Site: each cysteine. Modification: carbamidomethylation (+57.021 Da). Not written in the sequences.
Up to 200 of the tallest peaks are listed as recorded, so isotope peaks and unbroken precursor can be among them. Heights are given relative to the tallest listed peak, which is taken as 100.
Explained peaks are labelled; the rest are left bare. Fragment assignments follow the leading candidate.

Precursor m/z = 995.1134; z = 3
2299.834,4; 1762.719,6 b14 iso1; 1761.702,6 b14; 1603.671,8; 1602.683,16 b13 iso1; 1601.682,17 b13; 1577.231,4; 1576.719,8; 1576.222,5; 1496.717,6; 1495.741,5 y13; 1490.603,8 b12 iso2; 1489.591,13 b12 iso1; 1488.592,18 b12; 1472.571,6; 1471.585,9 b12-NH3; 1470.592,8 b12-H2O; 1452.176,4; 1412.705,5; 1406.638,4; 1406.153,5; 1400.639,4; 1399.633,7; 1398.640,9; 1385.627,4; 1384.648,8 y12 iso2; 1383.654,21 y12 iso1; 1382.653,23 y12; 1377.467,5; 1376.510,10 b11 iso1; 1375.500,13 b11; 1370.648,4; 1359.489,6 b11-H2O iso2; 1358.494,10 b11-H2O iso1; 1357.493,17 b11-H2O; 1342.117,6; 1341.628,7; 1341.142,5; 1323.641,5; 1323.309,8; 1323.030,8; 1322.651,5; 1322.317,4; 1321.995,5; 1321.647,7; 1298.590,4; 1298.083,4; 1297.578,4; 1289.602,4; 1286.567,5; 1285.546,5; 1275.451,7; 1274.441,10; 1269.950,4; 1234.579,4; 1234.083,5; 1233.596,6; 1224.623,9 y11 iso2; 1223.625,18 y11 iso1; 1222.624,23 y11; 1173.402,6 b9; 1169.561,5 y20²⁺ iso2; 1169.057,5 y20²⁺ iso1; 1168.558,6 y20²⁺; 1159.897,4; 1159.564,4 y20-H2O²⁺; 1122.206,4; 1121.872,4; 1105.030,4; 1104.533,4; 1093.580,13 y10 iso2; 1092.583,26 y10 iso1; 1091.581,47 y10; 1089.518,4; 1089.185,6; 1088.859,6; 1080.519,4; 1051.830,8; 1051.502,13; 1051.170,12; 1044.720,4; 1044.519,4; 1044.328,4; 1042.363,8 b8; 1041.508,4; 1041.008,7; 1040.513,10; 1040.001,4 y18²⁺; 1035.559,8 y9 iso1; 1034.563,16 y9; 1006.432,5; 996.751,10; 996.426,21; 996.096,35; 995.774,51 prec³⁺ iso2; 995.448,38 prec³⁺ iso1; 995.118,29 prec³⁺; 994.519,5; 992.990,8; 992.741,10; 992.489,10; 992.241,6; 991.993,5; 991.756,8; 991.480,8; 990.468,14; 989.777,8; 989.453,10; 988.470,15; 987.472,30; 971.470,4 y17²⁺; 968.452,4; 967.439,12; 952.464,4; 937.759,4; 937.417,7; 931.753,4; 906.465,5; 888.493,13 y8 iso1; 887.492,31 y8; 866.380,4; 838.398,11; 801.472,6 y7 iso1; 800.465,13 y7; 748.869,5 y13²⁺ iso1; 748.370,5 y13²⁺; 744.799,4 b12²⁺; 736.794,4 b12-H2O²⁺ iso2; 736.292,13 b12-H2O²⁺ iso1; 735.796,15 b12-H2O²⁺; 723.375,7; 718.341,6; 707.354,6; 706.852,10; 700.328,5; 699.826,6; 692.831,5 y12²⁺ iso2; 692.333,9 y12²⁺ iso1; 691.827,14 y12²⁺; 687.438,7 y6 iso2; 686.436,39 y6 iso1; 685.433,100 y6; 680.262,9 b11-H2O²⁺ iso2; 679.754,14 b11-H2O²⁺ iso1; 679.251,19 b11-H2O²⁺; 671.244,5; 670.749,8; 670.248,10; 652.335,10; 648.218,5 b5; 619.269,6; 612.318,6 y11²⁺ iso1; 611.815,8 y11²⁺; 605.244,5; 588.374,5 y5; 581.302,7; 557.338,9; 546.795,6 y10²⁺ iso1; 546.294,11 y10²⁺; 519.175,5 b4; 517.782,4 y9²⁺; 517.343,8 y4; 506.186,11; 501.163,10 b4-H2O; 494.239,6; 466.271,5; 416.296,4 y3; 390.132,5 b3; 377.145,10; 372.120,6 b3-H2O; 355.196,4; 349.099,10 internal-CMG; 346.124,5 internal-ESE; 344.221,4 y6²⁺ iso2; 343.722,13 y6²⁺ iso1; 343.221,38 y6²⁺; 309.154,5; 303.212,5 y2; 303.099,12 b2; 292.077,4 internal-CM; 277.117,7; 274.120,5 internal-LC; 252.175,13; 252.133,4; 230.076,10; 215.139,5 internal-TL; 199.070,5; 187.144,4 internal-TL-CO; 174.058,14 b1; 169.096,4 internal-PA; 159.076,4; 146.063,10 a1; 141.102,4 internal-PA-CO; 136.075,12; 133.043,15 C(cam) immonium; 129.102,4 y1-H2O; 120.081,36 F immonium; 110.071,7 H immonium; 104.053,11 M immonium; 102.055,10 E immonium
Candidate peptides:
  (ac)-MESEEEQHMTTLLCMGFSDPATIRK | 0.99
Formula: C124H199N33O44S4
Matched intensity: 60%
Protein: Ubiquitin carboxyl-terminal hydrolase 24 (USP24, Q9UPU5)
Residues: 1-25
Organism: Homo sapiens

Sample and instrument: Sample from Homo sapiens. Sample conditions: extract: whole proteome; method: triplex SILAC (light/medium/heavy), basic reversed-phase fractionation, Q Exactive; silac mix: light lenalidomide 1 uM, medium lenalidomide 10 uM, heavy DMSO; fraction: 11. Enzyme used for proteolysis: trypsin. For these spectra the fragmentation method was HCD.